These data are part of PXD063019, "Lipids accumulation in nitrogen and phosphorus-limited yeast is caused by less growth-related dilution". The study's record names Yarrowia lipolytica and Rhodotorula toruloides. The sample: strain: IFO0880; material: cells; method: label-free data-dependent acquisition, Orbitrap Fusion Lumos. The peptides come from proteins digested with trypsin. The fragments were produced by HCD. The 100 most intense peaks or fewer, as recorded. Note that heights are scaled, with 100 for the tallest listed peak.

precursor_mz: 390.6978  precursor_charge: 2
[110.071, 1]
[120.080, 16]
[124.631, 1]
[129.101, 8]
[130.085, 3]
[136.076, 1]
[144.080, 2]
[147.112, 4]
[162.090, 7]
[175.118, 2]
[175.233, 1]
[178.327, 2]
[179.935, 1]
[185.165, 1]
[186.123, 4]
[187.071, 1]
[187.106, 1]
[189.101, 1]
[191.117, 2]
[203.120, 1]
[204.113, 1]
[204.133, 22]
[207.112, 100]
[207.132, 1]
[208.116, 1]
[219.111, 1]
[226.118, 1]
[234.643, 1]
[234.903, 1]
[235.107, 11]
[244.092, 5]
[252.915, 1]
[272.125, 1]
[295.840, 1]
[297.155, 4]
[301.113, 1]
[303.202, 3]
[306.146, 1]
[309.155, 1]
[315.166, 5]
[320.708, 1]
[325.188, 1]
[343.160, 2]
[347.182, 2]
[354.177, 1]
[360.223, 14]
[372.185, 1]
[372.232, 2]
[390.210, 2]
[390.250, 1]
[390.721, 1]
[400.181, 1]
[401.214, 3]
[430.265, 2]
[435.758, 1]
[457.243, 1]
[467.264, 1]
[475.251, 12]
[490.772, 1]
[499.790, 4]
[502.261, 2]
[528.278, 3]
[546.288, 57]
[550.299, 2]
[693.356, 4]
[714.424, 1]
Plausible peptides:
1. SFADGVGK [99%]
Modified residues: none | Precursor mass error: -0.4 ppm | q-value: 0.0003 | Neutral mass: 779.381 Da | Order not fixed by the main ion series: none
Annotated peaks:
207.112	a2
546.288	y6
204.133	y2
120.080	immonium F
360.223	y4
475.251	y5
235.107	b2
129.101	y1-H2O
244.092	int(ADG)
147.112	y1
693.356	y7
186.123	y2-H2O
528.278	y6-H2O
303.202	y3
130.085	y1-NH3
191.117	int(FA-CO)
343.160	int(ADGV)
347.182	y7++
187.071	int(AD)
272.125	int(DGV)
457.243	y5-H2O
187.106	y2-NH3
306.146	b3
219.111	int(FA)
208.116	a2 iso1